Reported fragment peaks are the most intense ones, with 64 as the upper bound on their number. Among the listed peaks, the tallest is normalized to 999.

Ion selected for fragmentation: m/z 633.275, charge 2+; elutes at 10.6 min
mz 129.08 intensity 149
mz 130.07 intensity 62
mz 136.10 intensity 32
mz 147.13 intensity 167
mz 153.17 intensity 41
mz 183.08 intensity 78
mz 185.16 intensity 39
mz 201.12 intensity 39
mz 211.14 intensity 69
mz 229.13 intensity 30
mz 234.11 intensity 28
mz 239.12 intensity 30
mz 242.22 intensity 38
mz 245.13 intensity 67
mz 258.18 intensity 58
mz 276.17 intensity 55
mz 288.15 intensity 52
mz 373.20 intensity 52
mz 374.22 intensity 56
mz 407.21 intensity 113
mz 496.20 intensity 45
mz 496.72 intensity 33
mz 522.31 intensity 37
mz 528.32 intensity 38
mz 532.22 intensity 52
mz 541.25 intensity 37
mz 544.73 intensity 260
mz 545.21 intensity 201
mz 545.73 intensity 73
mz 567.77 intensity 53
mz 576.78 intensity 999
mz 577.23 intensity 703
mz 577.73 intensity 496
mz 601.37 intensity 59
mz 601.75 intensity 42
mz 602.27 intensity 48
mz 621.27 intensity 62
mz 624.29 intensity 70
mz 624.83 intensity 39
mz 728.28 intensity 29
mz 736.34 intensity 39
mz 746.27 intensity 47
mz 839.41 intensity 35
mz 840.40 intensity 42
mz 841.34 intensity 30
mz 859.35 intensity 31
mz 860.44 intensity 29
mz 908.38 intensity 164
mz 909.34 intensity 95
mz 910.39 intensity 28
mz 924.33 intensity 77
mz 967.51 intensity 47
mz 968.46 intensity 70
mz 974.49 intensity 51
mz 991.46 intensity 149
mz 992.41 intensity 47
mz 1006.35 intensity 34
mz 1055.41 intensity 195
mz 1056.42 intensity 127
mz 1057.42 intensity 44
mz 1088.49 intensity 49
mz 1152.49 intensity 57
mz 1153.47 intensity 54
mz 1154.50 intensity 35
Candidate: IPM[Oxidation]GDDVDMEK [99%]
Mods: oxidation on M3
Chemical formula: C51H84N12O21S2
Explained intensity: 42%
Bond coverage: 9 of 10
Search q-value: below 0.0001
Source protein: AAA family ATPase, CDC48 subfamily (Nmar_0101, A9A140)
Protein's organism: Nitrosopumilus maritimus
Order taken from the database: G4-D5
Fragment assignments:
- y1, 147.13
- y2, 276.17
- y3, 407.21
- y4, 522.31
- y5, 621.27
- y6, 736.34
- y8, 908.38
- y9, 1055.41
- y9^2+, 528.32
- y10, 1152.49
- y10^2+, 576.78
- b2, 211.14
- b8, 859.35
- y1-H2O, 129.08
- y2-H2O, 258.18
- a2, 183.08
- precursor-H2O^2+, 624.29
- y8 isotope, 909.34
- y9 isotope, 1056.42

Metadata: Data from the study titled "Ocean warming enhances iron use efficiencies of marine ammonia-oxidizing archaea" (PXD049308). The origin of the sample is Nitrosopumilus maritimus SCM1. Sample details: strain: SCM1; material: whole cells; medium: trace metal clean medium with 1 mM ammonia. The protein sample was treated with trypsin for digestion. The data come from Orbitrap Fusion. The fragment scans are low resolution (about ±0.5 m/z).